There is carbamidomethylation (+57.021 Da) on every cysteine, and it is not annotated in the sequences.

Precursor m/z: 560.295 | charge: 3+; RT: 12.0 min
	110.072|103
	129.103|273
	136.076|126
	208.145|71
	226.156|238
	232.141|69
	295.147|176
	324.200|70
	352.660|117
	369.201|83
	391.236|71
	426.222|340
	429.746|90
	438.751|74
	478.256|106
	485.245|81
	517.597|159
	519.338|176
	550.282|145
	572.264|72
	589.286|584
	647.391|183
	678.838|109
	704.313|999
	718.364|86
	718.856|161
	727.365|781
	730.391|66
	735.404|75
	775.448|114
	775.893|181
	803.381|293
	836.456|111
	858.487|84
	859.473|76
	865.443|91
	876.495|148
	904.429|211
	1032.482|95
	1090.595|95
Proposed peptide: KPPPVQQTVDYGHGR
Estimated confidence: 99%
Competing matches: -
Cleavages seen: 11 of 14
Protein match: YLP motif-containing protein 1 (YLPM1, P49750)
Measured neutral mass: 1677.863 Da
Fragment ions:
* 110.072 = Imm-H
* 136.076 = Imm-Y
* 208.145 = b2-H2O
* 226.156 = b2
* 232.141 = y2
* 295.147 = y5(2+)
* 324.200 = b6(2+)
* 352.660 = y6(2+)
* 369.201 = y3
* 391.236 = internal PPPV
* 426.222 = y4
* 429.746 = b8-H2O(2+)
* 438.751 = b8(2+)
* 485.245 = y13(3+)
* 517.597 = y14(3+)
* 572.264 = y5-NH3
* 589.286 = y5
* 647.391 = b6
* 678.838 = y12(2+)
* 704.313 = y6
* 718.364 = y13-H2O(2+)
* 718.856 = y13-NH3(2+)
* 727.365 = y13(2+)
* 775.448 = b7
* 775.893 = y14(2+)
* 803.381 = y7
* 858.487 = b8-H2O
* 859.473 = b8-NH3
* 876.495 = b8
* 904.429 = y8
* 1032.482 = y9
* 1090.595 = b10

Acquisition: The sample derives from Homo sapiens. Method used for fragmentation: HCD.